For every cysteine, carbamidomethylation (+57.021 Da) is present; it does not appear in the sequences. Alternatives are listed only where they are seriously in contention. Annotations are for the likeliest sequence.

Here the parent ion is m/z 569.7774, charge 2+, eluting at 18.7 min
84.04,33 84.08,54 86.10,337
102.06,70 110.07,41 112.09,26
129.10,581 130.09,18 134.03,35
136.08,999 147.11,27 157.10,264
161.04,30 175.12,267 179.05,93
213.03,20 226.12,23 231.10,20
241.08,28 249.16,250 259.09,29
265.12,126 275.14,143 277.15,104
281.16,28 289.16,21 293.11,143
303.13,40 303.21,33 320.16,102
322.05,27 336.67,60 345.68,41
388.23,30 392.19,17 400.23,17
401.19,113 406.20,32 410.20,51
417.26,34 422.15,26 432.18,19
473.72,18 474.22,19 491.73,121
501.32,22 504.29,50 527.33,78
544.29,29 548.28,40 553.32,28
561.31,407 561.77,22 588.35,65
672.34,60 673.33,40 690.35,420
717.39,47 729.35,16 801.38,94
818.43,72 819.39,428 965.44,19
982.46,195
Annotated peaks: y(1) +R 175.12, y(2) +K 303.21, y(3) +N 417.26, y(4) +S 504.29, y(5) +G 561.31, y(5)(2+) 281.16, y(6) +E 690.35, y(6)(2+) 345.68, y(7) +E 819.39, y(7)(2+) 410.20, y(8) +Y 982.46, y(8)(2+) 491.73, b(1) +[Carbamyl]-L 157.10, b(2) +Y 320.16, y(3)-17 400.23, y(5)-17 544.29, y(6)-18 672.34, y(6)-18(2+) 336.67, y(7)-18 801.38, y(7)-18(2+) 401.19, y(8)-17 965.44, b(8)-18(2+) 473.72, a(1) 129.10, int EE-28 231.10, int EE-18 241.08, int EE 259.09, int YE-28 265.12, int YE 293.11, int YEE 422.15, Imm-E-18 84.04, Imm-K-17 84.08, Imm-L/I 86.10, Imm-E 102.06, Imm-R-17 112.09, Imm-Y 136.08, b(8)-18(2+) 13C 474.22
Call: [Carbamyl]-LYEEGSNKR
Chance of being right: 0.99
Alternatives: none
Molecular formula: C47H75N15O18 | Calculated mass: 1137.5415 Da | Mass error: -1.1 ppm | Matched intensity: 79% | From protein: Proteasome subunit alpha type-3 (PSMA3, P25788) | Residues: 58-66

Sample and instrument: Taxon: Homo sapiens. Experimental condition: material: lung tissue; clinical group: lung squamous cell carcinoma tumor; method: label-free LC-MS/MS, Q Exactive, basic reversed-phase fractionation; fraction: bRPLC fraction 09. Enzyme used for proteolysis: trypsin. Fragmentation = HCD.